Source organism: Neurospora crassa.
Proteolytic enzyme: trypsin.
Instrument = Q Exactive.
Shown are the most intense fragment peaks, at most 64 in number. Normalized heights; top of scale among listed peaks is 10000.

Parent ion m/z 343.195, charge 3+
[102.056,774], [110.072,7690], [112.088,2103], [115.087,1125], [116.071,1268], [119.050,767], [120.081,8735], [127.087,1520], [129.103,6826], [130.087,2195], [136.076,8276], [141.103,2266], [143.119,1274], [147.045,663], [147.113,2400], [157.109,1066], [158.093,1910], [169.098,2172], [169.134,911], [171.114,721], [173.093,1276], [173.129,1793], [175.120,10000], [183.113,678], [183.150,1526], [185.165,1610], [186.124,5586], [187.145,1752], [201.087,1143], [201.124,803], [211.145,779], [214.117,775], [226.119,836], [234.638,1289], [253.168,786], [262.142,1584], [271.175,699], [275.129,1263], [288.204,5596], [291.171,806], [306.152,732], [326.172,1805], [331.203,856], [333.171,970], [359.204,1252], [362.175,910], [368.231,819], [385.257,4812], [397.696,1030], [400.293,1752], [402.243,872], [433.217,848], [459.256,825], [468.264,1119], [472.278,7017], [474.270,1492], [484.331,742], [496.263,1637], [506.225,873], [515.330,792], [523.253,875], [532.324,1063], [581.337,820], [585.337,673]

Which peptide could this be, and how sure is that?
RTTHFPLR
ID confidence: good, 90%
Competing matches: n/a

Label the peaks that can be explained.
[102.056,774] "n/a", [110.072,7690] "Imm-H", [112.088,2103] "Imm-R-NH3", [115.087,1125] "n/a", [116.071,1268] "n/a", [119.050,767] "n/a", [120.081,8735] "Imm-F", [127.087,1520] "n/a", [129.103,6826] "n/a", [130.087,2195] "n/a", [136.076,8276] "n/a", [141.103,2266] "n/a", [143.119,1274] "n/a", [147.045,663] "n/a", [147.113,2400] "n/a", [157.109,1066] "y1-H2O", [158.093,1910] "y1-NH3", [169.098,2172] "n/a", [169.134,911] "n/a", [171.114,721] "n/a", [173.093,1276] "n/a", [173.129,1793] "n/a", [175.120,10000] "y1", [183.113,678] "n/a", [183.150,1526] "n/a", [185.165,1610] "n/a", [186.124,5586] "n/a", [187.145,1752] "n/a", [201.087,1143] "n/a", [201.124,803] "n/a", [211.145,779] "n/a", [214.117,775] "n/a", [226.119,836] "n/a", [234.638,1289] "n/a", [253.168,786] "n/a", [262.142,1584] "n/a", [271.175,699] "y2-NH3", [275.129,1263] "n/a", [288.204,5596] "y2", [291.171,806] "n/a", [306.152,732] "n/a", [326.172,1805] "n/a", [331.203,856] "n/a", [333.171,970] "n/a", [359.204,1252] "b3", [362.175,910] "n/a", [368.231,819] "y3-NH3", [385.257,4812] "y3", [397.696,1030] "n/a", [400.293,1752] "n/a", [402.243,872] "n/a", [433.217,848] "n/a", [459.256,825] "n/a", [468.264,1119] "n/a", [472.278,7017] "n/a", [474.270,1492] "n/a", [484.331,742] "n/a", [496.263,1637] "b4", [506.225,873] "n/a", [515.330,792] "n/a", [523.253,875] "n/a", [532.324,1063] "y4", [581.337,820] "n/a", [585.337,673] "n/a"